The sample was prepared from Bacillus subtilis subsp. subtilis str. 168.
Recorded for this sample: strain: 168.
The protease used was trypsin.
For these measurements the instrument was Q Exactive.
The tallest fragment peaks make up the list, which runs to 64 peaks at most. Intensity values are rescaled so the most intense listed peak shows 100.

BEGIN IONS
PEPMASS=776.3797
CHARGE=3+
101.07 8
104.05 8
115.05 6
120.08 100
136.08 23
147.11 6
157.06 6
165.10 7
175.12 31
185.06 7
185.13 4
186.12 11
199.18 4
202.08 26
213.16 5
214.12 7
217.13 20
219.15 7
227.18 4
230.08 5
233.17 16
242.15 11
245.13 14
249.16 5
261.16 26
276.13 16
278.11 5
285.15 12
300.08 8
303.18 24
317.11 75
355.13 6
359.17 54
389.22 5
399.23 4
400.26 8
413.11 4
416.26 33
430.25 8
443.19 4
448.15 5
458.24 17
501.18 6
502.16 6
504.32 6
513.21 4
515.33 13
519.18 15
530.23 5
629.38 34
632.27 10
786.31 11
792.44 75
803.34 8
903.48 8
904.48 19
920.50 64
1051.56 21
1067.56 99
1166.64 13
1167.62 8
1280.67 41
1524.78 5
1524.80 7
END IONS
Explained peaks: 175.12 = y1 +R | 303.18 = y2 +Q | 416.26 = y3 +L | 515.33 = y4 +V | 629.38 = y5 +N | 792.44 = y6 +Y | 920.50 = y7 +Q | 1067.56 = y8 +F | 1166.64 = y9 +V | 1280.67 = y10 +N | 1524.80 = y12 +PF | 202.08 = b2 +SN | 317.11 = b3 +D | 448.15 = b4 +M | 519.18 = b5 +A | 632.27 = b6 +L | 803.34 = b8 +GN | 399.23 = y3-NH3 | 903.48 = y7-NH3 | 185.06 = b2-NH3 | 300.08 = b3-NH3 | 501.18 = b5-H2O | 502.16 = b5-NH3 | 786.31 = b8-NH3 | 185.13 = AL internal | 186.12 = NV-CO internal | 213.16 = VL internal | 214.12 = NV internal | 217.13 = PF-CO internal | 230.08 = ND internal | 242.15 = LQ internal | 245.13 = PF internal | 276.13 = FQ internal | 278.11 = YN internal | 285.15 = LGN internal | 359.17 = NPF internal | 458.24 = PFNV internal | 101.07 = imm(Q) | 104.05 = imm(M) | 120.08 = imm(F) | 136.08 = imm(Y)
Leading candidate: SNDMALGNPFNVFQYNVLQR
Conf.: 0.99
Chemical formula: C103H155N29O31S
Calculated mass: 2326.1165 Da
Share of listed intensity explained: 83%
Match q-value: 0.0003
Observed mass: 2326.117 Da